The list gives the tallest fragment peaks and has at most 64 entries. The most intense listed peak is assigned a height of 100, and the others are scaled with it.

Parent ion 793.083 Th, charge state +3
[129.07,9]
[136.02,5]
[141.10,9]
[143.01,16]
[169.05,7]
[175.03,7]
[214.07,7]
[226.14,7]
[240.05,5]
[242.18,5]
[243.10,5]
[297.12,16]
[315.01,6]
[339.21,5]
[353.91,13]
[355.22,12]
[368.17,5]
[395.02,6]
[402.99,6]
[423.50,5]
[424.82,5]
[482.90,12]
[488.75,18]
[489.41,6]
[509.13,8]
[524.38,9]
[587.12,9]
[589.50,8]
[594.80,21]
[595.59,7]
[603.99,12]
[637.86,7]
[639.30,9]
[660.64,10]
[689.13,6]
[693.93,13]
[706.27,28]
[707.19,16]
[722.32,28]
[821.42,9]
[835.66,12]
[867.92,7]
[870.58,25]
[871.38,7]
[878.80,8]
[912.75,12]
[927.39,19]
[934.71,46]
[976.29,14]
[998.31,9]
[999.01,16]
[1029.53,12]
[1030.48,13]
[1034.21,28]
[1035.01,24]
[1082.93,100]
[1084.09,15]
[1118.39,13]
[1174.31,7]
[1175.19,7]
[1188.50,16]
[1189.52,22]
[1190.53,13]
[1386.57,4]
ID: AAAPAQQGRPLQPQEQPFLSSR, probability 0.45; else AAAPAQQGRPIQPQEQPFLSSR, probability 0.45
The I/L forms fit the peaks equally well.
Peak annotations under the best match:
706.27 → y6
1188.50 → y10
594.80 → y10++
870.58 → y15++
934.71 → y16++
999.01 → y17++
1034.21 → y18++
1082.93 → y19++
722.32 → y19+++
1118.39 → y20++
143.01 → b2
214.07 → b3
1189.52 → b12
707.19 → y6 isotope
1190.53 → b12 isotope

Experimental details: Biological source: Xenopus laevis. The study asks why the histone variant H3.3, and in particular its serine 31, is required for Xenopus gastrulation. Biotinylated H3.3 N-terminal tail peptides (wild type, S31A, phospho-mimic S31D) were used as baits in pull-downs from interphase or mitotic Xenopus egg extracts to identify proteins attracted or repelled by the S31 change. Experimental condition: material: egg extract; extract: biotinylated H3.3 N-terminal tail peptide pull-down, streptavidin beads. Protease for the digest: trypsin. The measurements used Orbitrap Fusion as the mass spectrometer and HCD for fragmentation. MS2 resolution: low (0.5 m/z tolerance).